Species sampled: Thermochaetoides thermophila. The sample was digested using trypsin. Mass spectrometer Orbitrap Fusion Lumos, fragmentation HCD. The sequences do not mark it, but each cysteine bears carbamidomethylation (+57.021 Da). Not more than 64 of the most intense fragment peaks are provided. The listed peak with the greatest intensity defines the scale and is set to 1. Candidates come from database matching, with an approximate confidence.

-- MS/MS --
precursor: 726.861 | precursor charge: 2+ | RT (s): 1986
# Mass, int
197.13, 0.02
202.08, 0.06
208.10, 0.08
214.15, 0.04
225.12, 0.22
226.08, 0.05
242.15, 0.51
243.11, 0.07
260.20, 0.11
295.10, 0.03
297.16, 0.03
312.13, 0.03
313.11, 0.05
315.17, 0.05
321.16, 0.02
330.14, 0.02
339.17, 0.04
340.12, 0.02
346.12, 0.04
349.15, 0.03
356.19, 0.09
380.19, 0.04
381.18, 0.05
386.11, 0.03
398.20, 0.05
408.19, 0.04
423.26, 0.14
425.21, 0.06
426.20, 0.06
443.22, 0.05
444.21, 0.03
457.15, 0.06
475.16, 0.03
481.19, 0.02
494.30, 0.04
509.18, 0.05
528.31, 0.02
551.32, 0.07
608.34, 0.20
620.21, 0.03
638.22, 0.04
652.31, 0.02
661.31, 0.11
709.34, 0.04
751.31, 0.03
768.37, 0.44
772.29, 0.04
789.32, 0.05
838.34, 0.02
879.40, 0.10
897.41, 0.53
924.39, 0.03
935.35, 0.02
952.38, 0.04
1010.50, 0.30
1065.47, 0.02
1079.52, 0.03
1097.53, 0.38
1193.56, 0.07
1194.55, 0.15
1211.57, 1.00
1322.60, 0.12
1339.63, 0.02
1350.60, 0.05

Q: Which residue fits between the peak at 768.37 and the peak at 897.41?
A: Measured gap 129.04 versus residue mass 129.04: a match to glutamate (E).

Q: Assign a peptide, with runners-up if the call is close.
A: LQNSLECGGAYLK
Match confidence: 99%

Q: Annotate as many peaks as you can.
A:
internal NS	202.08
a2	214.15
b2-NH3	225.12
b2	242.15
internal QN	243.11
y2	260.20
internal NSL-H2O	297.16
internal QNS-H2O	312.13
internal NSL	315.17
internal QNS	330.14
b3-NH3	339.17
internal CGGA	346.12
internal GGAY	349.15
b3	356.19
y3	423.26
b4-H2O	425.21
b4-NH3	426.20
b4	443.22
internal NSLE	444.21
y4	494.30
y5	551.32
y6	608.34
y12-H2O++	661.31
y7	768.37
y8-H2O	879.40
y8	897.41
y9	1010.50
y10-H2O	1079.52
y10	1097.53
y11-H2O	1193.56
y11-NH3	1194.55
y11	1211.57
y12-NH3	1322.60
y12	1339.63